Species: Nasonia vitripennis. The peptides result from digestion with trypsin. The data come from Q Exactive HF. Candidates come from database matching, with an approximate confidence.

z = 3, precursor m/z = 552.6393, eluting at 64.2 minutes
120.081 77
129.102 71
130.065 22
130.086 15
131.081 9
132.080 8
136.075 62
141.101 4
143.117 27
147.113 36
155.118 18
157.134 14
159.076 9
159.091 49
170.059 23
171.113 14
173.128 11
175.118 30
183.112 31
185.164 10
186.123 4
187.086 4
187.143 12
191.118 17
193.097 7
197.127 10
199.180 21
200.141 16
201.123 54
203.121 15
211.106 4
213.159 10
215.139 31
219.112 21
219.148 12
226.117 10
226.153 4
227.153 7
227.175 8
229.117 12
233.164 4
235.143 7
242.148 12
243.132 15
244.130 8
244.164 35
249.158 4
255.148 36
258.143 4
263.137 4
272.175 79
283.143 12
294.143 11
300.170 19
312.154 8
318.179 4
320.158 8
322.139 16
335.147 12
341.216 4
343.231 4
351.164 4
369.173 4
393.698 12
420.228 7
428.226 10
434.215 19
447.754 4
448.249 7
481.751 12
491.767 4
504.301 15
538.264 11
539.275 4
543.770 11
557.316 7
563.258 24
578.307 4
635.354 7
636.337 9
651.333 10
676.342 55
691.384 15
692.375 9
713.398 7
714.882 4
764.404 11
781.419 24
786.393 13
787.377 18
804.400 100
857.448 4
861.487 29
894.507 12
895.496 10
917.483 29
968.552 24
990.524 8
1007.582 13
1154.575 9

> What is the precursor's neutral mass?
1654.896 Da. Working: subtract the proton mass 1.00728 from the m/z, then multiply by 3.

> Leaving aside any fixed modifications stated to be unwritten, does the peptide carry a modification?
The answer is no.

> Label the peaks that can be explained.
147.113 y(1) +K; 244.164 y(2) +P; 343.231 y(3) +V; 557.316 y(5) +VD; 781.419 y(7) +SH; 894.507 y(8) +I; 447.754 y(8)(2+); 1007.582 y(9) +L; 504.301 y(9)(2+); 635.354 y(11)(2+) +YV; 229.117 b(2) +EV; 129.102 y(1)-H2O; 130.086 y(1)-NH3; 226.153 y(2)-H2O; 764.404 y(7)-NH3; 211.106 b(2)-H2O; 312.154 b(3)-H2O; 369.173 b(4)-H2O; 201.123 a(2); 136.075 imm Y

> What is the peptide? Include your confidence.
1) EVTGYVLISHVDVPK (secure, 99%)

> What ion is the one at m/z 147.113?
Peak m/z 147.113 -> y(1): the last residue (K), charge 1+.

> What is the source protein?
Epidermal growth factor receptor (A0A7M7HG02), residues 105 to 119; it is shared, with other genes numbering 3.

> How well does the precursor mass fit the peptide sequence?
The expected m/z is 552.6383, making the error +1.8 ppm.

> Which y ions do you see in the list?
y1, y2, y3, y5, y7, y8, y9 and y11.